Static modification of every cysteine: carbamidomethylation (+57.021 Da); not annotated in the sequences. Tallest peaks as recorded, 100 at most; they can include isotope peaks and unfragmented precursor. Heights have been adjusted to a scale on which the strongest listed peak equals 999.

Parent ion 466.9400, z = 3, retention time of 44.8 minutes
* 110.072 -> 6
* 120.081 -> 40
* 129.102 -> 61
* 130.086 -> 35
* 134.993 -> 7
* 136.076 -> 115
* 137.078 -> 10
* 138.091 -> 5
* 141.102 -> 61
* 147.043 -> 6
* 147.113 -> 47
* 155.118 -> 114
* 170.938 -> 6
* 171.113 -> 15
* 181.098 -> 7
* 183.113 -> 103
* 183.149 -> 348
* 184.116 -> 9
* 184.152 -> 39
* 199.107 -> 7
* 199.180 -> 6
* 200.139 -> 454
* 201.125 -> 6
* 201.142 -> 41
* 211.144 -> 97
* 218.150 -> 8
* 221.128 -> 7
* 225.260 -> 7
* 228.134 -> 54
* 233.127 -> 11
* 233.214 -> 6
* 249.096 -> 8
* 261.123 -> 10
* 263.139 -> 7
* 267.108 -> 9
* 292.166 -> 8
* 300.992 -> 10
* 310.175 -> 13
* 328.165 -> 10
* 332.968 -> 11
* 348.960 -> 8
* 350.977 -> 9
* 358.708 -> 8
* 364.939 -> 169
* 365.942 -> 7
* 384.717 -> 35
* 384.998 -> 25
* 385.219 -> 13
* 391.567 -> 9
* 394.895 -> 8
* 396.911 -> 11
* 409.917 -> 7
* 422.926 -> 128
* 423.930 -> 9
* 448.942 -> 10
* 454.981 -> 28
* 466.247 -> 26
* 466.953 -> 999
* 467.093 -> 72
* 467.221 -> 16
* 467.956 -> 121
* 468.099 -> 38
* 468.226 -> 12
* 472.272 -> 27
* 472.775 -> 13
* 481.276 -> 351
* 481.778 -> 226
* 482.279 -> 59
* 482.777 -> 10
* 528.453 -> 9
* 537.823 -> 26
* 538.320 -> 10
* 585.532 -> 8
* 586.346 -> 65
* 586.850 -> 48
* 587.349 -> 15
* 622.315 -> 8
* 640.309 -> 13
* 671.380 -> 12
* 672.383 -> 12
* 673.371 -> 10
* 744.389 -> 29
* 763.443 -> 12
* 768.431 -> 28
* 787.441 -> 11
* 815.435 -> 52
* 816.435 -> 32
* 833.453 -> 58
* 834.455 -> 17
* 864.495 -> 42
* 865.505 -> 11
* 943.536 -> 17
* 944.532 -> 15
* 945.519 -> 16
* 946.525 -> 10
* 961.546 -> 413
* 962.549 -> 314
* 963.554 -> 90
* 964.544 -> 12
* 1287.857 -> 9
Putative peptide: NIPIPTLREFAK
Probability: 99%
Chemical formula: C65H107N17O17; Error: -3.5 ppm; Intensity explained: 55%; Bonds covered: 8 of 11; Protein's organism: Homo sapiens; Residues the ladder does not order: N1-I2, L7-E9
Fragment annotation: 147.113 is y1; 218.150 is y2; 183.113 is y3++; 763.443 is y6; 864.495 is y7; 961.546 is y8; 481.276 is y8++; 537.823 is y9++; 586.346 is y10++; 228.134 is b2; 129.102 is y1-H2O; 130.086 is y1-NH3; 201.125 is y2-NH3; 943.536 is y8-H2O; 472.272 is y8-H2O++; 200.139 is a2; 171.113 is int(PT-CO); 181.098 is int(PT-H2O); 183.149 is int(IP-CO); 199.107 is int(PT); 211.144 is int(IP); 120.081 is immonium F; 184.152 is int(IP-CO) iso1; 201.142 is a2 iso1; 472.775 is y8-H2O++ iso1; 481.778 is y8++ iso1; 482.279 is y8++ iso2; 482.777 is y8++ iso3; 538.320 is y9++ iso1; 586.850 is y10++ iso1; 587.349 is y10++ iso2; 865.505 is y7 iso1; 944.532 is y8-H2O iso1; 962.549 is y8 iso1; 963.554 is y8 iso2

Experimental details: The sample was prepared from Homo sapiens. Digestion protease: trypsin. Fragmentation method: HCD.